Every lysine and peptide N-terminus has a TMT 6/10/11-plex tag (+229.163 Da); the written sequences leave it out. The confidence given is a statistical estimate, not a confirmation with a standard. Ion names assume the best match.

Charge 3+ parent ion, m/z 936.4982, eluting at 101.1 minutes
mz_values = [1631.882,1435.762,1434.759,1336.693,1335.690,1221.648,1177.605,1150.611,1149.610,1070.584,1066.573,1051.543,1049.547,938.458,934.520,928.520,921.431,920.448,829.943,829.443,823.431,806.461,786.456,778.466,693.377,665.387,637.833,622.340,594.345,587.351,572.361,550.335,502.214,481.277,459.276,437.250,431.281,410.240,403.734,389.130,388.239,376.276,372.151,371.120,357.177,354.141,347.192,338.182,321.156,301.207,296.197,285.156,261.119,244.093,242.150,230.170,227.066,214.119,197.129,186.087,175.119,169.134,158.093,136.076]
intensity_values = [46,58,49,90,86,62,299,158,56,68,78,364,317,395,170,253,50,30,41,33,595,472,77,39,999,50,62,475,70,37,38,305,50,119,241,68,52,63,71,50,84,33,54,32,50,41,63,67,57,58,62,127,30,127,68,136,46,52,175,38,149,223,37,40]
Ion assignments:
- y1, 175.119
- y2, 338.182
- y3, 437.250
- y4, 550.335
- y7, 823.431
- y8, 938.458
- y9, 1051.543
- y10, 1150.611
- y11, 1221.648
- y12, 1335.690
- y13, 1434.759
- b1, 301.207
- b2, 388.239
- b3, 459.276
- b4, 622.340
- b5, 693.377
- b6, 806.461
- b7, 934.520
- b8, 1049.547
- b9, 1177.605
- y1-NH3, 158.093
- y2-NH3, 321.156
- y8-H2O, 920.448
- y8-NH3, 921.431
- a3, 431.281
- a4, 594.345
- a5, 665.387
- a6, 778.466
- a9, 1149.610
- PV-CO internal, 169.134
- NA internal, 186.087
- PV internal, 197.129
- VN internal, 214.119
- LQ internal, 242.150
- QD internal, 244.093
- VNA internal, 285.156
- PVV internal, 296.197
- LQD internal, 357.177
- QDQ internal, 372.151
- DGTD internal, 389.130
- PVVN internal, 410.240
- PVVNA internal, 481.277
- immonium Y, 136.076
- intact tag, 230.170
- y12 isotope, 1336.693
- y13 isotope, 1435.762
Interpretation: ASAYALQDQPVVNAVIDGTDIVYR
Confidence: 99%
Other contenders: nothing close
PTMs: only the fixed ones | Elemental formula: C122[13C]4H200N31[15N]O40 | Theoretical neutral mass: 2806.4704 Da | Mass error: +0.8 ppm | Intensity explained: 87% | Bonds covered: 20 of 23 | Protein's organism: Drosophila melanogaster | Measured neutral mass: 2806.473 Da

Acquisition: Taxonomy: Drosophila melanogaster. Conditions of this sample: run type: fraction series; strain: w1118; material: thorax (skeletal muscle), male; mixed conditions: age 1 week and 8 weeks; fraction: 14. The digest was prepared with trypsin. Fragmentation: HCD; instrument: Orbitrap Fusion.